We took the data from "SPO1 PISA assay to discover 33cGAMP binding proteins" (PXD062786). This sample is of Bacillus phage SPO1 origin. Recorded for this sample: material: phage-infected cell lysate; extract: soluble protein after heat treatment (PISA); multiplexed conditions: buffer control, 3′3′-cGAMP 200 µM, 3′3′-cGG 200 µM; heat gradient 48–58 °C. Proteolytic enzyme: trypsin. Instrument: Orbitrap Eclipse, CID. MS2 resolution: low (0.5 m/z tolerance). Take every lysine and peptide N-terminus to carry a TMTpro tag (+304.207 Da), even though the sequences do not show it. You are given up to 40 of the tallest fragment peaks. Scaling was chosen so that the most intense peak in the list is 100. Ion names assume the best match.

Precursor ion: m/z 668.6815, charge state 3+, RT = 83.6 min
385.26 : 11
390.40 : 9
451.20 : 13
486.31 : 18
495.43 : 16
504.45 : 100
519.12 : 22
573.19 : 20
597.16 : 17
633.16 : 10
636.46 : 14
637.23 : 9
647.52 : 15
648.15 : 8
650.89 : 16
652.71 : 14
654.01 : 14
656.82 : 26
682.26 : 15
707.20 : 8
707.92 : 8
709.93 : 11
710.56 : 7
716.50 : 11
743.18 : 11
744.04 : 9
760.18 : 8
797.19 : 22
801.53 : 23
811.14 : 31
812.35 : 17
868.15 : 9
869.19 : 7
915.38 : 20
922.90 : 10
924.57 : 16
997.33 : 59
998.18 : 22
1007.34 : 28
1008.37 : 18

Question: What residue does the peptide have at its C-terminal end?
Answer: Arginine, written R.

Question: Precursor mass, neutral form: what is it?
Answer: 2003.023 Da, from (m/z − 1.00728) × 3.

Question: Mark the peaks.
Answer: 385.26 y(3) | 486.31 y(4) | 573.19 y(5) | 797.19 y(7) | 1007.34 y(9) | 504.45 y(9)²⁺ | 597.16 y(11)²⁺ | 743.18 y(13)²⁺ | 519.12 b(2) | 682.26 b(3) | 811.14 b(4) | 868.15 b(5) | 997.33 b(6) | 648.15 b(9)²⁺ | 716.50 b(10)²⁺ | 760.18 b(11)²⁺ | 915.38 b(14)²⁺ | 707.20 b(10)-H2O²⁺ | 998.18 b(6) isotope | 1008.37 y(9) isotope

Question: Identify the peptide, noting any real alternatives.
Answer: VDYEGEPLSHSTPIR, probability 99%

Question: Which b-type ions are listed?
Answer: b2, b3, b4, b5, b6, b9, b10, b11 and b14.